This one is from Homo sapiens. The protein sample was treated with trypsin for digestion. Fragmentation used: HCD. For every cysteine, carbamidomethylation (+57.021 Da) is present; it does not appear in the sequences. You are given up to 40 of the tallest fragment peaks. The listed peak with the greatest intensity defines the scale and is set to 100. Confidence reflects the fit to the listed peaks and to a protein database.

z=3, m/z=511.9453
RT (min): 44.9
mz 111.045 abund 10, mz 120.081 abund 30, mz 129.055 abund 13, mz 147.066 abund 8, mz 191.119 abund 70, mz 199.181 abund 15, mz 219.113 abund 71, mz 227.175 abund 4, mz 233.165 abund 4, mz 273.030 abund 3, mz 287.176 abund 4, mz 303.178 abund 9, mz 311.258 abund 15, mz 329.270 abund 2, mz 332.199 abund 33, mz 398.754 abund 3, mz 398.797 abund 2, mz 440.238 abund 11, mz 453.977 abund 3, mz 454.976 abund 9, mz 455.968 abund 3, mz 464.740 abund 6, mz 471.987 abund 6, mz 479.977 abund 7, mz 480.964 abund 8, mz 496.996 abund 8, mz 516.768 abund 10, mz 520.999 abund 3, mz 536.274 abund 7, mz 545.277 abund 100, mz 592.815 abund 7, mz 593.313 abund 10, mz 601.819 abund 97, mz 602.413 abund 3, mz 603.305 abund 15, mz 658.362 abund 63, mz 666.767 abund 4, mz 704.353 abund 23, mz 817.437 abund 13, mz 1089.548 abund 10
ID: AFILGSQLTYHQR
Chance of being right: 99%
Calculated mass: 1532.8100 Da
Explained intensity: 82%
Bond coverage: 9 of 12
Measured neutral mass: 1532.814 Da
Stretches of unproven order: A1-F2, S6-Q7, Q12-R13
Explained peaks: 303.18 is y2 | 440.24 is y3 | 603.31 is y4 | 704.35 is y5 | 817.44 is y6 | 516.77 is y8^2+ | 1089.55 is y9 | 545.28 is y9^2+ | 601.82 is y10^2+ | 658.36 is y11^2+ | 219.11 is b2 | 332.20 is b3 | 464.74 is y7-NH3^2+ | 536.27 is y9-H2O^2+ | 592.82 is y10-H2O^2+ | 191.12 is a2 | 199.18 is IL-CO internal | 227.18 is IL internal | 120.08 is Imm-F